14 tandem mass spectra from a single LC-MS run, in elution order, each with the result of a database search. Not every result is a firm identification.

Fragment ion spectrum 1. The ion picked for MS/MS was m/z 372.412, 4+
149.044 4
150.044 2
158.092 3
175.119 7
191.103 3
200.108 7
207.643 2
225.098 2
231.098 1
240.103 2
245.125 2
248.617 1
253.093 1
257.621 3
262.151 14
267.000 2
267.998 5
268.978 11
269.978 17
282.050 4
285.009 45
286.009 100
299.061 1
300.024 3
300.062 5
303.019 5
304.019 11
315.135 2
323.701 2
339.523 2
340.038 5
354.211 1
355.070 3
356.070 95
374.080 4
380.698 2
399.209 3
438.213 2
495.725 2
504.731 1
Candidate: (tmtpro)-RDS(ph)DDDHSR (very likely, 90%)
Calculated mass: 1485.6170 Da
Source protein: NHS-like protein 1 (NHSL1, Q5SYE7)
Neutral mass: 1485.619 Da
Fragment matches: 175.119 y1, 262.151 y2, 399.209 y3, 200.108 y3^2, 257.621 y4^2, 315.135 y5^2, 158.092 y1-NH3, 245.125 y2-NH3, 191.103 y3-H2O^2, 248.617 y4-H2O^2, 380.698 b4-H3PO4^2, 438.213 b5-H3PO4^2, 495.725 b6-H3PO4^2

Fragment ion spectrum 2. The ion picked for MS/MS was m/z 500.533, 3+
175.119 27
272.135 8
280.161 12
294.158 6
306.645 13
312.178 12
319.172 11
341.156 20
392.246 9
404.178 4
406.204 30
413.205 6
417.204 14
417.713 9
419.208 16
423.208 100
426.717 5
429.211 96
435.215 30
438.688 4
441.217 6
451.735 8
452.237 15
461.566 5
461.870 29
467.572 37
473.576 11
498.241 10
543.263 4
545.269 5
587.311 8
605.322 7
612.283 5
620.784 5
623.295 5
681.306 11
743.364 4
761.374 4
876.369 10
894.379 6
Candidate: (tmtpro)-SS(ph)SGSS(ph)HSGSR (toss-up, 45%) or (tmtpro)-SSS(ph)GSS(ph)HSGSR (long shot, 35%) or (tmtpro)-SSSGS(ph)S(ph)HSGSR (long shot, 15%)
The fragments leave the site open.
Source protein: Zinc finger Ran-binding domain-containing protein 2 (ZRANB2, O95218)
Neutral mass: 1498.577 Da
Fragment matches (first sequence): 175.119 y1, 319.172 y3, 406.204 y4, 543.263 y5, 272.135 y5^2, 392.246 b1, 612.283 y6-H3PO4, 306.645 y6-H3PO4^2, 605.322 b4-H3PO4

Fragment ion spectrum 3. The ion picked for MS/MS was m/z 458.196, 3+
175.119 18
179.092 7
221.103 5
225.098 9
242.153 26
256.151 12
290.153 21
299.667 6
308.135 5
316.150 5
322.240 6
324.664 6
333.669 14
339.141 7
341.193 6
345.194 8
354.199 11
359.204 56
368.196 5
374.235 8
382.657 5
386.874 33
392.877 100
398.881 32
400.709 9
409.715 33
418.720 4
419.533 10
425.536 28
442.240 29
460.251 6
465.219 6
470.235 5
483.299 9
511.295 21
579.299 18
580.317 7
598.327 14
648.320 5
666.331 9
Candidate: (tmtpro)-S(ph)HSHT(ph)PSR (very likely, 95%)
Calculated mass: 1371.5658 Da
Source protein: Serine/arginine repetitive matrix protein 2 (SRRM2, Q9UQ35)
Neutral mass: 1371.566 Da
Fragment matches: 175.119 y1, 359.204 y3, 339.141 y5^2, 382.657 y6^2, 341.193 y3-H2O, 442.240 y4-H3PO4, 579.299 y5-H3PO4, 290.153 y5-H3PO4^2, 666.331 y6-H3PO4, 333.669 y6-H3PO4^2, 511.295 b2-H3PO4, 256.151 b2-H3PO4^2, 598.327 b3-H3PO4, 299.667 b3-H3PO4^2, 368.196 b4-H3PO4^2, 425.536 precursor-H3PO4^3, 225.098 internal HS

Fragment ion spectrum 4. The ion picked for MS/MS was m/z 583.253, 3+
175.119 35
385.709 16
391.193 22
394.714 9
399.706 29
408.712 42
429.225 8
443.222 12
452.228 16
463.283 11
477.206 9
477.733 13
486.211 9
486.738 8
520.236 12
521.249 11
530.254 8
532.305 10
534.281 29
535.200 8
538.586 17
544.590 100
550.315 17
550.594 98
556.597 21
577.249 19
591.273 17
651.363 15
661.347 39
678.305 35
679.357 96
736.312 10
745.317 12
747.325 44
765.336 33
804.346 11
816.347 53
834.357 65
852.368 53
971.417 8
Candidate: (tmtpro)-SASEHS(ph)SSAESER (likely, 65%) or (tmtpro)-SASEHSS(ph)SAESER (long shot, 35%)
The fragments leave the site open.
Source protein: Pre-mRNA-processing factor 40 homolog A (PRPF40A, O75400)
Neutral mass: 1746.737 Da
Fragment matches (first sequence): 175.119 y1, 391.193 y3, 520.236 y4, 591.273 y5, 678.305 y6, 765.336 y7, 535.200 y9^2, 463.283 b2, 550.315 b3, 679.357 b4, 408.712 b5^2, 747.325 y7-H2O, 834.357 y8-H3PO4, 971.417 y9-H3PO4, 486.211 y9-H3PO4^2, 532.305 b3-H2O, 661.347 b4-H2O, 399.706 b5-H2O^2, 443.222 b6-H3PO4^2, 486.738 b7-H3PO4^2, 530.254 b8-H3PO4^2, 651.363 a4, 550.594 precursor-H3PO4^3, 577.249 precursor-H2O^3

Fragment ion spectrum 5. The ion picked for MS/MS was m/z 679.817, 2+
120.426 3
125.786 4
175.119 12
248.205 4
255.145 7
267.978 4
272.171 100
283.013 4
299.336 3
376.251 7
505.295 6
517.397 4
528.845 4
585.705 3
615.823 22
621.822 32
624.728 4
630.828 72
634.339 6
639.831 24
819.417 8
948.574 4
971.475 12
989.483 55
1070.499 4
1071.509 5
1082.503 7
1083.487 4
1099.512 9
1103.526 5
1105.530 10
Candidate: (tmtpro)-AEEGQST(ph)PR (very likely, 95%) or (tmtpro)-AEEGQS(ph)TPR (long shot, 5%)
The fragments leave the site open.
Calculated mass: 1357.6200 Da
Source protein: Protein Shroom2 (SHROOM2, Q13796)
Neutral mass: 1357.619 Da
Fragment matches (first sequence): 175.119 y1, 272.171 y2, 376.251 b1, 505.295 b2, 634.339 b3, 819.417 b5, 255.145 y2-NH3, 989.483 b7-H3PO4, 630.828 precursor-H3PO4^2

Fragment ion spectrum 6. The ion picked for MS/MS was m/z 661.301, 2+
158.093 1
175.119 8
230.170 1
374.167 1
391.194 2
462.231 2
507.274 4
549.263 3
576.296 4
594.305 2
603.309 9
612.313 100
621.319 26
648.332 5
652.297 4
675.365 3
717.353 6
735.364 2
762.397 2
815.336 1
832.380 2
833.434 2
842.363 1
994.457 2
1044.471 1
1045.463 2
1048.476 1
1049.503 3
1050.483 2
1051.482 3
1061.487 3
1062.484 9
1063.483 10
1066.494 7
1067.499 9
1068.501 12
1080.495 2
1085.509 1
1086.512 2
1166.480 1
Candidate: (tmtpro)-SDS(ph)VSASER (near certain, 98%)
Calculated mass: 1320.5883 Da
Source protein: 17S U2 SnRNP complex component HTATSF1 (HTATSF1, O43719)
Neutral mass: 1320.587 Da
Fragment matches: 175.119 y1, 391.194 y3, 462.231 y4, 549.263 y5, 648.332 y6, 815.336 y7, 507.274 b2, 158.093 y1-NH3, 374.167 y3-NH3, 717.353 y7-H3PO4, 832.380 y8-H3PO4, 576.296 b3-H3PO4, 675.365 b4-H3PO4, 762.397 b5-H3PO4, 842.363 b5-H2O, 833.434 b6-H3PO4, 1049.503 b8-H3PO4, 612.313 precursor-H3PO4^2, 652.297 precursor-H2O^2

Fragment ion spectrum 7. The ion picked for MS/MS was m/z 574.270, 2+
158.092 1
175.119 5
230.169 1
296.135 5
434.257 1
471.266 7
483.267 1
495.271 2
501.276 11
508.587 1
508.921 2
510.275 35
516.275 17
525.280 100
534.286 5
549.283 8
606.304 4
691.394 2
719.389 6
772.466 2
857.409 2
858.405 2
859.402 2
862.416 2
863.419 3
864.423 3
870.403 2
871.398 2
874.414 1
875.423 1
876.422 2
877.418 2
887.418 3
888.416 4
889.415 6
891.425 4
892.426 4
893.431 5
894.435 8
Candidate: (tmtpro)-EDGISS(ph)R (likely, 65%) or (tmtpro)-EDGIS(ph)SR (long shot, 30%)
The fragments leave the site open.
Source protein: MAP/microtubule affinity-regulating kinase 3 (MARK3, P27448)
Neutral mass: 1146.525 Da
Fragment matches (first sequence): 175.119 y1, 434.257 b1, 549.283 b2, 606.304 b3, 719.389 b4, 158.092 y1-NH3, 501.276 y5-H3PO4, 691.394 a4, 525.280 precursor-H3PO4^2

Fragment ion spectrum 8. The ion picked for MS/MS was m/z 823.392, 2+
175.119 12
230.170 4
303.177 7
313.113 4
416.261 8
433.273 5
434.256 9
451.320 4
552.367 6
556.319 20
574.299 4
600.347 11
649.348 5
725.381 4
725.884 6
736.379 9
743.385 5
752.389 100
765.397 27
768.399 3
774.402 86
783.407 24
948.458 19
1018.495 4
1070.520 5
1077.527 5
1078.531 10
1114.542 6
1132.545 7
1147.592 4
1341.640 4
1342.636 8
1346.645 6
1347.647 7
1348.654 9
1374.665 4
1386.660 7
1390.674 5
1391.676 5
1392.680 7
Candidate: (tmtpro)-ESQSPDTT(ph)IQR (likely, 70%) or (tmtpro)-ESQSPDT(ph)TIQR (long shot, 25%)
The fragments leave the site open.
Source protein: Transportin-1 (TNPO1, Q92973)
Neutral mass: 1644.769 Da
Fragment matches (first sequence): 175.119 y1, 303.177 y2, 416.261 y3, 434.256 b1, 649.348 b3, 736.379 b4, 948.458 b6, 600.347 y5-H3PO4, 1114.542 y10-H3PO4, 1132.545 b8-H3PO4, 774.402 precursor-H3PO4^2

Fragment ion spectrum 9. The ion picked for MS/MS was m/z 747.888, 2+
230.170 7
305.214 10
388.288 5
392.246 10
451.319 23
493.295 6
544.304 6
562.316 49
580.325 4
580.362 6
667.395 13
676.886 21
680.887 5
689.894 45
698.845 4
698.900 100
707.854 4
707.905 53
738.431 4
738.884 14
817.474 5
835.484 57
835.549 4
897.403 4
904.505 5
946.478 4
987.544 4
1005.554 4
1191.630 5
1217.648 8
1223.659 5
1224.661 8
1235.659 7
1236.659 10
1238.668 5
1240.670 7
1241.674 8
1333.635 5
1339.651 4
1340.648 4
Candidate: (tmtpro)-STS(ph)PASEK(tmtpro) (near certain, 99%)
Calculated mass: 1493.7624 Da
Source protein: MYND-type zinc finger-containing chromatin reader ZMYND8 (ZMYND8, Q9ULU4)
Neutral mass: 1493.761 Da
Fragment matches: 451.319 y1, 580.362 y2, 667.395 y3, 738.431 y4, 835.484 y5, 392.246 b1, 493.295 b2, 817.474 y5-H2O, 904.505 y6-H3PO4, 1005.554 y7-H3PO4, 562.316 b3-H3PO4, 897.403 b6-H2O, 946.478 b7-H3PO4, 698.900 precursor-H3PO4^2, 738.884 precursor-H2O^2, 305.214 cleaved tag

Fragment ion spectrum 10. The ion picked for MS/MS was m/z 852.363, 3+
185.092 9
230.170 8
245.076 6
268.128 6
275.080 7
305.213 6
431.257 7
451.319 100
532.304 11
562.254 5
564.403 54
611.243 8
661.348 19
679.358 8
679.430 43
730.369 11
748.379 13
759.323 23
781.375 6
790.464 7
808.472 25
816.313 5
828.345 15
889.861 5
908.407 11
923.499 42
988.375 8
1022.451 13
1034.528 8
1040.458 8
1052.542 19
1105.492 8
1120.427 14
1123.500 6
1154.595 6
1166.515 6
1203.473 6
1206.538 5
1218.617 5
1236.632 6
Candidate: (tmtpro)-GS(ph)TESC(cam)NTTT(ph)EDEDLK(tmtpro) (toss-up, 50%) or (tmtpro)-GS(ph)TESC(cam)NTT(ph)TEDEDLK(tmtpro) (long shot, 35%) or (tmtpro)-GST(ph)ESC(cam)NTTT(ph)EDEDLK(tmtpro) (long shot, 5%)
The fragments leave the site open.
Source protein: Calcium/calmodulin-dependent protein kinase type II subunit gamma (CAMK2G, Q13555)
Neutral mass: 2554.067 Da
Fragment matches (first sequence): 451.319 y1, 564.403 y2, 679.430 y3, 808.472 y4, 923.499 y5, 1052.542 y6, 759.323 b4, 1120.427 b7, 790.464 y4-H2O, 1034.528 y6-H2O, 1236.632 y8-H3PO4, 431.257 b2-H3PO4, 532.304 b3-H3PO4, 661.348 b4-H3PO4, 748.379 b5-H3PO4, 828.345 b5-H2O, 908.407 b6-H3PO4, 988.375 b6-H2O, 1022.451 b7-H3PO4, 1123.500 b8-H3PO4, 1203.473 b8-H2O, 245.076 internal ED, 275.080 internal C(cam)N, 305.213 cleaved tag

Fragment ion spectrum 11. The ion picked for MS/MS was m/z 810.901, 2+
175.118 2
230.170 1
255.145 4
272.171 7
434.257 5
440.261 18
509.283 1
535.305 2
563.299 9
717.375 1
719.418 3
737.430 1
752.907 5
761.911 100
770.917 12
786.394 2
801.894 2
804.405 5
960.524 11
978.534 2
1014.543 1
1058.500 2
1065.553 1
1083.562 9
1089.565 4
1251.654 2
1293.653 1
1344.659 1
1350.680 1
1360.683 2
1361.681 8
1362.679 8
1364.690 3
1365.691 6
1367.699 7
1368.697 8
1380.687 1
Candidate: (tmtpro)-EEPGSPLS(ph)PAPR (very likely, 95%)
Calculated mass: 1619.7881 Da
Source protein: MORF4 family associated protein 1 like 2 (MRFAP1L2, B2RBV5)
Neutral mass: 1619.787 Da
Fragment matches: 175.118 y1, 272.171 y2, 440.261 y4, 1058.500 y10, 434.257 b1, 563.299 b2, 717.375 b4, 804.405 b5, 1014.543 b7, 255.145 y2-NH3, 509.283 y5-H3PO4, 719.418 y7-H3PO4, 960.524 y10-H3PO4, 1089.565 y11-H3PO4, 786.394 b5-H2O, 1083.562 b8-H3PO4, 1251.654 b10-H3PO4, 535.305 a2, 761.911 precursor-H3PO4^2, 801.894 precursor-H2O^2

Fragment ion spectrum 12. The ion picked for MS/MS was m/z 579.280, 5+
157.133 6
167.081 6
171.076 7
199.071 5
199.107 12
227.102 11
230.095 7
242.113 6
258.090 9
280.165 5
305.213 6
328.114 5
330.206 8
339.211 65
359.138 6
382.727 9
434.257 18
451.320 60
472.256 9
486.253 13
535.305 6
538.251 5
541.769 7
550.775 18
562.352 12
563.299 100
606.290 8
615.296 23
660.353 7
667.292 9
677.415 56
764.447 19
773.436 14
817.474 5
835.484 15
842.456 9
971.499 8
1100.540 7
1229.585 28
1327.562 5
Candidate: (tmtpro)-EEPLS(ph)EEEPC(cam)TSTAIASPEK(tmtpro) (near certain, 99%)
Calculated mass: 2891.3644 Da
Source protein: Nucleolar protein 58 (NOP58, Q9Y2X3)
Neutral mass: 2891.364 Da
Fragment matches: 451.320 y1, 677.415 y3, 339.211 y3^2, 764.447 y4, 382.727 y4^2, 835.484 y5, 434.257 b1, 563.299 b2, 660.353 b3, 773.436 b4, 1327.562 b8, 562.352 y2-H2O, 330.206 y3-H2O^2, 817.474 y5-H2O, 842.456 b5-H3PO4, 971.499 b6-H3PO4, 1100.540 b7-H3PO4, 1229.585 b8-H3PO4, 535.305 a2, 199.107 internal EP-CO, 227.102 internal EP, 230.095 internal PC(cam)-CO, 258.090 internal PC(cam), 359.138 internal PC(cam)T, 305.213 cleaved tag

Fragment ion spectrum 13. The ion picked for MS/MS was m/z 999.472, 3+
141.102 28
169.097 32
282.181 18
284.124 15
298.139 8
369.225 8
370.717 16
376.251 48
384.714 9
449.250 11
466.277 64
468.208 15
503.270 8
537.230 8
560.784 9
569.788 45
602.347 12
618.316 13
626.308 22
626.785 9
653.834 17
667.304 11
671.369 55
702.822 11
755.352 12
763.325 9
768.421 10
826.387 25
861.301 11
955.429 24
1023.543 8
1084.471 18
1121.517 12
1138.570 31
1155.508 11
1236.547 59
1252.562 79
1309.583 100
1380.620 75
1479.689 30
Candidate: (tmtpro)-APES(ph)PPSADPALVAGPAEEAEC(cam)PPPR (near certain, 99%)
Calculated mass: 2995.3959 Da
Source protein: DNA-directed RNA polymerase II subunit GRINL1A, isoforms 4/5 (POLR2M, Q6EEV4)
Neutral mass: 2995.394 Da
Fragment matches: 369.225 y3, 466.277 y4, 626.308 y5, 755.352 y6, 826.387 y7, 955.429 y8, 1084.471 y9, 1155.508 y10, 1252.562 y11, 626.785 y11^2, 1309.583 y12, 1380.620 y13, 1479.689 y14, 376.251 b1, 602.347 b3, 1121.517 b8, 1236.547 b9, 449.250 y4-NH3, 671.369 b4-H3PO4, 768.421 b5-H3PO4, 1023.543 b8-H3PO4, 1138.570 b9-H3PO4, 141.102 internal PA-CO, 169.097 internal PA, 282.181 internal PAL, 284.124 internal ADP, 298.139 internal PAE, 468.208 internal PPSAD

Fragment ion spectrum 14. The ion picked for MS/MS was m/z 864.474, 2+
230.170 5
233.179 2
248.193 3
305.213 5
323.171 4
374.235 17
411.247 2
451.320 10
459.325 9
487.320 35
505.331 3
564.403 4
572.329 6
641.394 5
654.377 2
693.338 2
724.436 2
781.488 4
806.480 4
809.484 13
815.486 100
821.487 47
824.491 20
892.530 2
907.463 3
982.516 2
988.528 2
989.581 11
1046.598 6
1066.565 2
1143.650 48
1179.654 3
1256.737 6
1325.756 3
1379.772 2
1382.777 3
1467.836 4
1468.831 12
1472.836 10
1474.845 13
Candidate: (tmtpro)-S(ph)LPGPAPC(cam)LK(tmtpro) (near certain, 99%)
Calculated mass: 1726.9338 Da
Source protein: AMP deaminase 2 (AMPD2, Q01433)
Neutral mass: 1726.933 Da
Fragment matches: 451.320 y1, 564.403 y2, 724.436 y3, 821.487 y4, 892.530 y5, 989.581 y6, 1046.598 y7, 1143.650 y8, 572.329 y8^2, 1256.737 y9, 907.463 b6, 487.320 b2-H3PO4, 641.394 b4-H3PO4, 809.484 b6-H3PO4, 1066.565 b8-H3PO4, 1179.654 b9-H3PO4, 815.486 precursor-H3PO4^2, 323.171 internal PGPA, 305.213 cleaved tag

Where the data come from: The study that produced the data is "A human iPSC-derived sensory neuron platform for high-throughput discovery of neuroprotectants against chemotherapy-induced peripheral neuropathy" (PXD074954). The sample derives from Homo sapiens. The sample: run type: fraction series; extract: Fe-NTA phosphopeptide enrichment; fraction: 17. Digestion of the proteins employed trypsin. The instrument in this experiment was Orbitrap Ascend; ions were fragmented by HCD.